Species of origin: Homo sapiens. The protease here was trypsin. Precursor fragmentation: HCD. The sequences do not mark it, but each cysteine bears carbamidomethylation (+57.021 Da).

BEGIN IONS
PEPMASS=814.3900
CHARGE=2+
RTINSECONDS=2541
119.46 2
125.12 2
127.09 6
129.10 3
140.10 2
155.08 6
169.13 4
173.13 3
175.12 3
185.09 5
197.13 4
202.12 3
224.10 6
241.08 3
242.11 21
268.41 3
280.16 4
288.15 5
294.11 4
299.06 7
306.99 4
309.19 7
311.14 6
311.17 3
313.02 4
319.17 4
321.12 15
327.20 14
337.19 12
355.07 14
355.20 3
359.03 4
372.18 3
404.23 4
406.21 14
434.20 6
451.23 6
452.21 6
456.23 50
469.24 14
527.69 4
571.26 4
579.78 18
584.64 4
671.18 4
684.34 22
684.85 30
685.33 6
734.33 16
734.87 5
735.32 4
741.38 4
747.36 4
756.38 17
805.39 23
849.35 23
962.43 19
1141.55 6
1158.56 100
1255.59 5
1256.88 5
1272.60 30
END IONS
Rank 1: GPSLNPVLDYDHGSR selected as M+1 (prob. 0.90)
Modified residues: none; Share of listed intensity explained: 72%; Backbone bonds with an ion: 11 of 14; Organism: Homo sapiens; Neutral mass: 1626.765 Da (M+1 peak); Residues the ladder does not order: G1-P2, P6-V7, G13-S14
Explained peaks: 1158.56 (y10), 456.23 (y4), 1272.60 (y11), 684.85 (y12-H2O(2+) isotope), 849.35 (y7), 805.39 (prec-NH3(2+)), 684.34 (y12-H2O(2+)), 242.11 (b3), 962.43 (y8), 579.78 (y10(2+)), 734.33 (y6), 469.24 (b5), 327.20 (a4), 337.19 (b4-H2O), 224.10 (b3-H2O), 452.21 (b5-NH3), 155.08 (b2), 127.09 (a2), 1141.55 (y10-NH3), 451.23 (b5-H2O), 185.09 (int PS), 1255.59 (y11-NH3), 169.13 (int PV-CO), 319.17 (y3), 571.26 (y5), 197.13 (int PV), 175.12 (y1), 311.17 (int NPV), 355.20 (b4)